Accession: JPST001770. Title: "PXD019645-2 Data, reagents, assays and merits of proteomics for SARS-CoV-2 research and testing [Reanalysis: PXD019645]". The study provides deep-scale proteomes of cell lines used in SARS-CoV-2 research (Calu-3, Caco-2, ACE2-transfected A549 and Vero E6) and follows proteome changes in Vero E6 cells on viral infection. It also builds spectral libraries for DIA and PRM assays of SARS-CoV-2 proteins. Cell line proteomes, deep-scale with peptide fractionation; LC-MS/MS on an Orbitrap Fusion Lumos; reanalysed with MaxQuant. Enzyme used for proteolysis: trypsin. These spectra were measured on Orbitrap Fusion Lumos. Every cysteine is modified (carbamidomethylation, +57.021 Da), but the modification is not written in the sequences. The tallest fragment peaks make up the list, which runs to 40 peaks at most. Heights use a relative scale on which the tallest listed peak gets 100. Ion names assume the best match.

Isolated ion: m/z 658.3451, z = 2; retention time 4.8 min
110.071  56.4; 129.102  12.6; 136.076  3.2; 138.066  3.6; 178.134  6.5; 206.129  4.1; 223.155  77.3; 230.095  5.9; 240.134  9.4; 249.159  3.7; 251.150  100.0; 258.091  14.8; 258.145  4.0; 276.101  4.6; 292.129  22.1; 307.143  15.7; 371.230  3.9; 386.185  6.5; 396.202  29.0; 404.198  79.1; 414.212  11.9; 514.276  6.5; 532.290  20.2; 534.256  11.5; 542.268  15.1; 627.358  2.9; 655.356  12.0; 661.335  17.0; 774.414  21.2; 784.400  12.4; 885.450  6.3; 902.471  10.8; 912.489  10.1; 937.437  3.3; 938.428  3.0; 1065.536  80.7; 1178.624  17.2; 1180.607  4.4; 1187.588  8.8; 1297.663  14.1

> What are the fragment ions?
y2 (307.143) | y3 (404.198) | y4 (532.290) | y5 (661.335) | y6 (774.414) | y7 (902.471) | y8 (1065.536) | y9 (1178.624) | b2 (251.150) | b3 (414.212) | b4 (542.268) | b5 (655.356) | b6 (784.400) | b7 (912.489) | y1-H2O (129.102) | y3-H2O (386.185) | y4-H2O (514.276) | y7-NH3 (885.450) | b3-H2O (396.202) | a2 (223.155) | a5 (627.358) | int. PC-CO (230.095) | int. EK-H2O (240.134) | int. PC (258.091) | int. EK (258.145) | int. YQ (292.129) | int. IEK (371.230) | int. YQIE (534.256) | imm H (110.071) | imm Y (136.076)

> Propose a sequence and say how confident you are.
- HLYQIEKPCK	high, 99%

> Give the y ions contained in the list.
y2, y3, y4, y5, y6, y7, y8 and y9.

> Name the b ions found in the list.
b2, b3, b4, b5, b6 and b7.